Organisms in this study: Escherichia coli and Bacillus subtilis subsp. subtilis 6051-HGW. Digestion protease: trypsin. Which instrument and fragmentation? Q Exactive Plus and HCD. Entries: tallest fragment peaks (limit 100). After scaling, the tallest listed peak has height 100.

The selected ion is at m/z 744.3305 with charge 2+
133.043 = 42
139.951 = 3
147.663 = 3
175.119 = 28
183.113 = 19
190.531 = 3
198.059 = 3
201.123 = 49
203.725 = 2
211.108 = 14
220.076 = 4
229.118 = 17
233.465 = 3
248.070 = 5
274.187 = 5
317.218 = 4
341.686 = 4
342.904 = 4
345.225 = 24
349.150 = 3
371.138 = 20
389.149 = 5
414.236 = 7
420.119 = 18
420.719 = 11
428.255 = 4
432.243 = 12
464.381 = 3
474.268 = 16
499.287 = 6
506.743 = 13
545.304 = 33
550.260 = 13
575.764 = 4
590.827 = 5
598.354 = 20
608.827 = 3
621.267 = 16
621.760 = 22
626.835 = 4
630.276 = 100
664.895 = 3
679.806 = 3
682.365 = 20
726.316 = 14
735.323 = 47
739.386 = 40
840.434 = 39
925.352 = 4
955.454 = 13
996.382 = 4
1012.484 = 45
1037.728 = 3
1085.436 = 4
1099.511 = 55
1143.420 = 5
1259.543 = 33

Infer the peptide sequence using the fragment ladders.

Taking the precursor at m/z 744.3305 with its charge of 2+, we get a neutral mass of 1486.646 Da.

Series: y; read from: C-terminus; start: water plus a proton (19.018):
y1 175.119: +156.101 = R
y2 274.187: +99.068 = V
y3 345.225: +71.038 = A
y4 474.268: +129.043 = E
y5 545.304: +71.036 = A
y6 682.365: +137.061 = H
y7 739.386: +57.021 = G
y8 840.434: +101.048 = T
y9 955.454: +115.020 = D
y10 1012.484: +57.030 = G
y11 1099.511: +87.027 = S
y12 1259.543: +160.032 = C(+57.02)
Gap between the last y ion and the whole peptide (MH+): 228.11 = a gap that could be D + L/I, or E + V, or M + P

In the b series, reading runs from the N-terminus and begins at a proton (1.007):
b2 229.118: +228.111 = a gap that could be D + L/I, or E + V, or M + P
b3 389.149: +160.031 = C(+57.02)

So far the sequence reads <228.111>C[Carbamidomethyl]SGDTGHAEAVR, with masses in place of the unread parts.

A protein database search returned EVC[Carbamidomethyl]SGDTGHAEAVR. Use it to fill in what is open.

228.111: EV, 228.111 by calculation
Peptide mass: 1486.647 Da (calculated).

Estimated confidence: 99%
Matched peaks:
Imm-C(cam)	133.043
y1	175.119
a2	201.123
b2-H2O	211.108
internal C[Carbamidomethyl]S-CO	220.076
b2	229.118
internal C[Carbamidomethyl]S	248.070
y2	274.187
y3	345.225
b3-H2O	371.138
b3	389.149
internal C[Carbamidomethyl]SGD	420.119
y8++	420.719
y4	474.268
y10++	506.743
y5	545.304
y11++	550.260
y12-H2O++	621.267
y12-NH3++	621.760
y12++	630.276
y13++	679.806
y6	682.365
p-H2O++	735.323
y7	739.386
y8	840.434
b9-H2O	925.352
y9	955.454
b10-H2O	996.382
y10	1012.484
y11	1099.511
y12	1259.543